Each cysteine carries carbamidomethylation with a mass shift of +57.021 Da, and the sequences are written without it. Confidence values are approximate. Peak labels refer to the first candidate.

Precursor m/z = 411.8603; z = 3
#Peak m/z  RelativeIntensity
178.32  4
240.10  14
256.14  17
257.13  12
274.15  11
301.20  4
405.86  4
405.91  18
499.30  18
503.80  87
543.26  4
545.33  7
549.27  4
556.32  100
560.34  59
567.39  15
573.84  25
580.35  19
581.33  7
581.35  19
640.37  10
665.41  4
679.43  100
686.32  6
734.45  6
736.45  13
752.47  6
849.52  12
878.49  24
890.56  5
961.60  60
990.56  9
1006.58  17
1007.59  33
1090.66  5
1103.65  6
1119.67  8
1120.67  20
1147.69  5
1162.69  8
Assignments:
549.27  c_5
686.32  c_6
543.26  c_9 2+
405.86  p-H2O 3+
Candidate sequences:
1) GFTPEHQRDF [85%]
Modifications: none; Molecular formula: C55H76N16O17; Share of listed intensity explained: 2%; Backbone bonds with an ion: 3 of 9; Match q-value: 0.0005; From protein: Lysosomal acid glucosylceramidase (GBA1, P04062); Protein positions: 289-298; Species: Homo sapiens; Measured neutral mass: 1232.559 Da

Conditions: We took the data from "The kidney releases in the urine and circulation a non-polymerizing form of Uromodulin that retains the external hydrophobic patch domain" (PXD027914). Sample from Homo sapiens. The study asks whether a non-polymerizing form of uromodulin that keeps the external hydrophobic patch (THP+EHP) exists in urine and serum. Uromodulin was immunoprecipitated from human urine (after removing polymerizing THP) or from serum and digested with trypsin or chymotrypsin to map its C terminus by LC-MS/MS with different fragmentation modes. Experimental condition: method: Orbitrap Fusion Lumos, chymotrypsin digest, EThcD. Peptides were produced with chymotrypsin as the protease. Spectra were acquired by EThcD fragmentation.